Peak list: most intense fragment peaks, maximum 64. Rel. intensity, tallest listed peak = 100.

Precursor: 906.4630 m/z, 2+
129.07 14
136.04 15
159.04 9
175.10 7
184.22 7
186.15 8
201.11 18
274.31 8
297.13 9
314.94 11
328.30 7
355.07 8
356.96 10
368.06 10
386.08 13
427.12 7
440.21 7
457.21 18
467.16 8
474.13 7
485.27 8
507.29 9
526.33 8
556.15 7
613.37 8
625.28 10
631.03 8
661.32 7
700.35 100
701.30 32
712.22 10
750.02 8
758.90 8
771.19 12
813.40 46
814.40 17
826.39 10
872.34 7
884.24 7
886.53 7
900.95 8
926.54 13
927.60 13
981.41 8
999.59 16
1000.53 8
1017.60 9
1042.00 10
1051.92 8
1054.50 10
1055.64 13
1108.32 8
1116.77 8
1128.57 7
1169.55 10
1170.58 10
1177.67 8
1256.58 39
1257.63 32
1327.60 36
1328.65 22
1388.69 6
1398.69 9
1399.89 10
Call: VEGGAAASDQILPEAEVR
Estimated probability: 0.99
Other contenders: none close
Elemental formula: C76H126N22O29 | Calculated mass: 1810.9061 Da | Mass error: +2.9 ppm | Cleavages seen: 11 of 17 | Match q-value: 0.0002 | Protein match: Potassium/sodium hyperpolarization-activated cyclic nucleotide-gated channel 4 (Hcn4, O70507) | Location: 190-207 | Stretches of unproven order: V1-A5, P13-E14, A15-E16
Assignments: y1 175.10; a2 201.11; y2 274.31; a5 or y3-17 386.08; a6 or y4-17 457.21; b6-18 467.16; y4 474.13; b6 485.27; b7 556.15; b8-18 625.28; y6 700.35; y6 M+1 701.30; y7 813.40; y7 M+1 814.40; b10 886.53; y8 926.54; b11-18 981.41; y9 1054.50; y10 1169.55; y11 1256.58; y11 M+1 1257.63; y12 1327.60; y12 M+1 1328.65; y13 1398.69; y13 M+1 1399.89

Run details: Taxonomy: Mus musculus. Sample details: strain: Swiss; material: brain synaptic membrane fraction; time: postnatal day 15; extract: co-immunoprecipitation, on-bead tryptic digest. The digesting enzyme was trypsin. MS2 spectra: HCD, acquired on Orbitrap Fusion. MS2 resolution: low (0.5 m/z tolerance).